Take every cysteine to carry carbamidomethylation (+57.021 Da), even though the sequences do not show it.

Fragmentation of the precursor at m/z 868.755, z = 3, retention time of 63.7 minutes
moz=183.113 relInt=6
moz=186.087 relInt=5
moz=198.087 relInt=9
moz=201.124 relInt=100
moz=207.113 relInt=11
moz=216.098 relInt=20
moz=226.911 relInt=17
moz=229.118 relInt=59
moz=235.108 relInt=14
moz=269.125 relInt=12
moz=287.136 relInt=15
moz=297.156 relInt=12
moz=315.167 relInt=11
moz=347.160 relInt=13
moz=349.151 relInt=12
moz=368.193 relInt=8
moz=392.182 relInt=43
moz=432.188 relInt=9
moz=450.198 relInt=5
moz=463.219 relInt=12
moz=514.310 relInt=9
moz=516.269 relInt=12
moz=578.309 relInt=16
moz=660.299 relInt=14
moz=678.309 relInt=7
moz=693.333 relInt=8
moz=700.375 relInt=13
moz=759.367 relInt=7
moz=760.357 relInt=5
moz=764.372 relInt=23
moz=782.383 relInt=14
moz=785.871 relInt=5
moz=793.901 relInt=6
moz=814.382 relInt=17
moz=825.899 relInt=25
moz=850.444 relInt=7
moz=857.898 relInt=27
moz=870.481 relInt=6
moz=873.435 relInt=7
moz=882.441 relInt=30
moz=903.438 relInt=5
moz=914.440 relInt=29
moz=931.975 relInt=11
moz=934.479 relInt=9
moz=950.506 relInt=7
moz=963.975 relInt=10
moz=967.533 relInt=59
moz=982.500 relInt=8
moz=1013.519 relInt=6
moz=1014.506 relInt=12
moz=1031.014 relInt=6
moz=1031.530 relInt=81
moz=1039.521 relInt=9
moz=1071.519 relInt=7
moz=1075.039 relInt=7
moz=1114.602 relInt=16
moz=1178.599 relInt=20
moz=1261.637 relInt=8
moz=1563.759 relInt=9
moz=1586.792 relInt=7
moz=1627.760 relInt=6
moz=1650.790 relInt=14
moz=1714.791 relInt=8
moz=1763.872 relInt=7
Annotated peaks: no ion series assigned
Leading candidate: unknown
Precursor neutral mass: 2603.243 Da

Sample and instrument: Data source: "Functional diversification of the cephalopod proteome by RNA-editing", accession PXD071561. Taxonomy: Doryteuthis pealeii. The proteins were cleaved with trypsin. Recorded with HCD fragmentation (instrument: Orbitrap Exploris 480).